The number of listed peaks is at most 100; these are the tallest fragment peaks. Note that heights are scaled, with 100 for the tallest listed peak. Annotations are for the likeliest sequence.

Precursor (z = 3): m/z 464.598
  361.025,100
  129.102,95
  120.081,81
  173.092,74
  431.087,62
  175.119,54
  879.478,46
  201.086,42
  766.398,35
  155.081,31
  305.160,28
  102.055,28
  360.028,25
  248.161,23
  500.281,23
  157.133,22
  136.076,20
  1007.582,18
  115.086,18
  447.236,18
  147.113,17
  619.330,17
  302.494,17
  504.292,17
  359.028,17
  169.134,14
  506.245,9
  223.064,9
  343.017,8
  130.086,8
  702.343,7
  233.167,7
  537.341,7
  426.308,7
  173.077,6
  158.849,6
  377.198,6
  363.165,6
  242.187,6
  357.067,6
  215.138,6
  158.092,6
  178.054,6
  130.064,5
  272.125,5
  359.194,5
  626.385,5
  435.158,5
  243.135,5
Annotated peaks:
y1 +K: 147.113
y2 +T: 248.161
y3 +E: 377.198
y4 +E: 506.245
y5 +L: 619.330
y6 +F: 766.398
y7 +L: 879.478
y8 +K: 1007.582
y8++: 504.292
b2 +AE: 201.086
b3 +A: 272.125
b6 +LKL: 626.385
y1-H2O: 129.102
y1-NH3: 130.086
y3-H2O: 359.194
a2: 173.092
int. ALKL: 426.308
Imm-E: 102.055
Imm-F: 120.081
Interpretation: AEALKLFLEETK
Confidence: firm, 99%
Mods: none
Molecular formula: C64H106N14O20
Calculated monoisotopic mass: 1390.7708 Da
Bonds covered: 10 of 11
Protein match: Apolipoprotein B-100 (APOB, P04114)
Species: Homo sapiens
Precursor neutral mass: 1390.772 Da

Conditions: Sample: Homo sapiens. Plasma depleted of six abundant proteins (Hu6 affinity cartridge), short SDS-PAGE migration, single band excised, trypsin digestion, label-free LC-MS/MS on Q Exactive HF. Experimental condition: material: depleted plasma; time: baseline; treatment: none (pre-treatment); clinical group: axial spondyloarthritis, responder. Proteolysis: trypsin. Acquisition was done on Q Exactive HF.